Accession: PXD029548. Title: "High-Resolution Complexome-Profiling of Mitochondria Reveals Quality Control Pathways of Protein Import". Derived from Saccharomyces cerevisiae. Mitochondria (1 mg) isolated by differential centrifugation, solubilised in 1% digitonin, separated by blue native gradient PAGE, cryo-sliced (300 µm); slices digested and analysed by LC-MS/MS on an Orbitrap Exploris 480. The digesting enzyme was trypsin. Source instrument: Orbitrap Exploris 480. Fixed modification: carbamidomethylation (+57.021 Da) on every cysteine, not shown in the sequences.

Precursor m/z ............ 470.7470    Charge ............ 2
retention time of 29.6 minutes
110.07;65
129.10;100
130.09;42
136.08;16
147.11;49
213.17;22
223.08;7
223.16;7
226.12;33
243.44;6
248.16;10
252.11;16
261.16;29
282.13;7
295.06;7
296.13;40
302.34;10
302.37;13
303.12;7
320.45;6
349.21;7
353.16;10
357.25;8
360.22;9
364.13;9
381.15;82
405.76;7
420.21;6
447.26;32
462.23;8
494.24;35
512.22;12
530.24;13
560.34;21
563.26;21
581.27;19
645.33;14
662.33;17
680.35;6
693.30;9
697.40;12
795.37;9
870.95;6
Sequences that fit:
- (+27.99)-SQHISVNK (0.80)
- S(+27.99)QHISVNK (0.05)
The site of the modification is ambiguous.
Observed mass: 939.479 Da
Identified fragments for the leading candidate:
147.11 → y1
261.16 → y2
360.22 → y3
447.26 → y4
560.34 → y5
697.40 → y6
349.21 → y6(2+)
381.15 → b3
494.24 → b4
581.27 → b5
129.10 → y1-H2O
130.09 → y1-NH3
364.13 → b3-NH3
563.26 → b5-H2O
282.13 → b5-H2O(2+)
662.33 → b6-H2O
353.16 → a3
462.23 → precursor-NH3(2+)
110.07 → immonium H